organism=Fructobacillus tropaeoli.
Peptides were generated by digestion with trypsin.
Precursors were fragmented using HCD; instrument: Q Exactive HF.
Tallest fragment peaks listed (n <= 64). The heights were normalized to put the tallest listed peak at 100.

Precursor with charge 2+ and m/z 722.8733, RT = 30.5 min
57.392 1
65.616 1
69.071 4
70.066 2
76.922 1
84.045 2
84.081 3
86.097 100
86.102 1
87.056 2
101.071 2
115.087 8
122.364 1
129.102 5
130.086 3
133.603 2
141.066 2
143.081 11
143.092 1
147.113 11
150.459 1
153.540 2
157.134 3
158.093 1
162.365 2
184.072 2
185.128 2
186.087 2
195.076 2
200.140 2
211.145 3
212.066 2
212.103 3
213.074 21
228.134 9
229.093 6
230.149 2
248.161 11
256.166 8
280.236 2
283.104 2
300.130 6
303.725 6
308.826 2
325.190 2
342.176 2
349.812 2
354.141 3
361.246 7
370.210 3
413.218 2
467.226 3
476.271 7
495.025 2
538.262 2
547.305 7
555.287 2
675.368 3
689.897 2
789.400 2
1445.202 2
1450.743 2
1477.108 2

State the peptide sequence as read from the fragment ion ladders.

The precursor has m/z 722.8733 and charge 2+, which gives a neutral mass of 1443.732 Da.

y series, C-terminal residue first, counted from water plus a proton (19.018):
y1 147.113: +128.095 = K
y2 248.161: +101.048 = T
y3 361.246: +113.085 = L/I
y4 476.271: +115.025 = D
y5 547.305: +71.034 = A
y6 675.368: +128.063 = Q
y7 789.400: +114.032 = N
How far from the last y ion to MH+? 655.34 = residues not identified by this step

b series, read from the N-terminus, beginning at a proton (1.007):
b2 143.081: +142.074 = tentatively A + A
b3 256.166: +113.085 = L/I
b4 370.210: +114.044 = N
b6 555.287: +185.077 = a gap that could be A + N, or G + Q

Between the cleavages of b 555.287 and y 789.400, by the precursor mass: 101.06 = T

The steps fix {142.074}LN{185.077}TNQADLTK, where a mass stands for residues that they leave open. Read L as L or I.

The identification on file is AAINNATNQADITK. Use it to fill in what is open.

142.074 = AA (calculated 142.074)
185.077 = NA (calculated 185.080)
Calculated mass 1443.732 Da; observed 1443.732 Da.

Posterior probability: 99%
Peak assignments: 147.113 is y1, 248.161 is y2, 361.246 is y3, 476.271 is y4, 547.305 is y5, 675.368 is y6, 789.400 is y7, 538.262 is y10(2+), 143.081 is b2, 256.166 is b3, 370.210 is b4, 555.287 is b6, 129.102 is y1-H2O, 130.086 is y1-NH3, 230.149 is y2-H2O, 467.226 is b5-NH3, 115.087 is a2, 157.134 is int(AI-CO), 158.093 is int(NA-CO), 185.128 is int(AI), 186.087 is int(NA), 200.140 is int(IN-CO), 228.134 is int(IN), 229.093 is int(NN), 300.130 is int(NNA), 342.176 is int(INN), 84.045 is imm Q-NH3, 84.081 is imm K-NH3, 86.097 is imm L/I, 87.056 is imm N, 101.071 is imm Q